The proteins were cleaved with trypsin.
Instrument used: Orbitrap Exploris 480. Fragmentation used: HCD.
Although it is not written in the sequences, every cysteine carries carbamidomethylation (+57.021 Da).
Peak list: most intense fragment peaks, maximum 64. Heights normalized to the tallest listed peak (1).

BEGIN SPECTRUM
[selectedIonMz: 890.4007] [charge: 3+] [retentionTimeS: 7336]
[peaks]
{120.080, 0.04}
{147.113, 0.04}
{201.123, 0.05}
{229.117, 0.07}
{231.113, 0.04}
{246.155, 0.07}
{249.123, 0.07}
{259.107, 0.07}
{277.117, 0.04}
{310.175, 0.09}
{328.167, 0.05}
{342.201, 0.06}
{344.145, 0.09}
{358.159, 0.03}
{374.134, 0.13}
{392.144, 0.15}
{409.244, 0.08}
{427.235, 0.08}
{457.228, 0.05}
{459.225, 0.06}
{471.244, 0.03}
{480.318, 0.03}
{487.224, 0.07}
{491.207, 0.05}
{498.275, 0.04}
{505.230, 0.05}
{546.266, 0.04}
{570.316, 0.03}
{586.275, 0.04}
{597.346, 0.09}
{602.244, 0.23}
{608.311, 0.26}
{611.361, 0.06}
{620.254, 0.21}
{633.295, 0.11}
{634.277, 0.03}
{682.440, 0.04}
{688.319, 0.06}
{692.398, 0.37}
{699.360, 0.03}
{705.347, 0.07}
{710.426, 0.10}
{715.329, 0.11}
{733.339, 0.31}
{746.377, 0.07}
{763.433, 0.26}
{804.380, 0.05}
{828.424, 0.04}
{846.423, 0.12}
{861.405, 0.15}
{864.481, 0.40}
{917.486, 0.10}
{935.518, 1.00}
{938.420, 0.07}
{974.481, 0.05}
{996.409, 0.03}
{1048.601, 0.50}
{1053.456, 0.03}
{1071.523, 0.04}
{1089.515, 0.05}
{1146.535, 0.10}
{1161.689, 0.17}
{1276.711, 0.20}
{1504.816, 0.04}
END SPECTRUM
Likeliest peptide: DGANEFYQAGIEDLGDIDLSNADAR
Probability: 90%
Modifications: none | Theoretical neutral mass: 2668.1889 Da | Mass error: -3.2 ppm | Intensity explained: 10% | Bonds covered: 9 of 24 | Residues whose order the peaks leave open: D1-A9, G10-L14, N21-D23, A24-R25
Annotated peaks: Imm-F (120.08), y2 (246.16), y5 (546.27), y6 (633.30), y7 (746.38), y8 (861.41), y9 (974.48), b9 (996.41), y10 (1089.52), y11 (1146.54)